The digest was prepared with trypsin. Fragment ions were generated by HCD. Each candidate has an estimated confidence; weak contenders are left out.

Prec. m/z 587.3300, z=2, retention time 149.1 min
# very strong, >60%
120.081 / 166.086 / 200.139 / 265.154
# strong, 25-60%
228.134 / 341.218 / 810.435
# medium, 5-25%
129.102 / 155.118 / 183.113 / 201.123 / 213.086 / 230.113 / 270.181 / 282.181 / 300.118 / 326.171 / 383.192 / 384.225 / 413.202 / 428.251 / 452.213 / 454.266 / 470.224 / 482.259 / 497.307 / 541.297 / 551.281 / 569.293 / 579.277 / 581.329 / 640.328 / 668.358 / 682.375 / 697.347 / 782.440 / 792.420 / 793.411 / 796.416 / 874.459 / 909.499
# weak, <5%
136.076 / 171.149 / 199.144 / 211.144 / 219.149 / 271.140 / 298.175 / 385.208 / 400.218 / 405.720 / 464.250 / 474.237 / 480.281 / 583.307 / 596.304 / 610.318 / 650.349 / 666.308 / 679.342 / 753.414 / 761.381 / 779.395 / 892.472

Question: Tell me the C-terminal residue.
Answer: Residue: phenylalanine (F).

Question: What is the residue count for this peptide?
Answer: The peptide is 11 residues long.

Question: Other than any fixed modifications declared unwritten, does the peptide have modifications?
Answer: No, there is none to report.

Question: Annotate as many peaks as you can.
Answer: 166.086 y1, 265.154 y2, 228.134 b2, 341.218 b3, 428.251 b4, 640.328 b6, 753.414 b7, 810.435 b8, 909.499 b9, 792.420 b8-H2O, 793.411 b8-NH3, 892.472 b9-NH3, 200.139 a2, 782.440 a8, 171.149 internal VV-CO, 183.113 internal IS-H2O, 199.144 internal VV, 201.123 internal IS, 213.086 internal PD, 270.181 internal LGV, 298.175 internal ISP, 300.118 internal SPD, 326.171 internal PDL, 383.192 internal PDLG, 385.208 internal DLGV, 413.202 internal ISPD, 482.259 internal PDLGV, 581.329 internal PDLGVV, 120.081 immonium F

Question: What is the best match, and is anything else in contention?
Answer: NLISPDLGVVF [99%]

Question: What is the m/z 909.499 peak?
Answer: Peak at m/z 909.499, assigned b9: the first 9 residues (NLISPDLGV), charge 1+.

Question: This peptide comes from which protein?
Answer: Microtubule-associated protein 1B (MAP1B, P46821), residues 348 to 358.

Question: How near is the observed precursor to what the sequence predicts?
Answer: A theoretical m/z of 587.3293 puts the error at +1.1 ppm.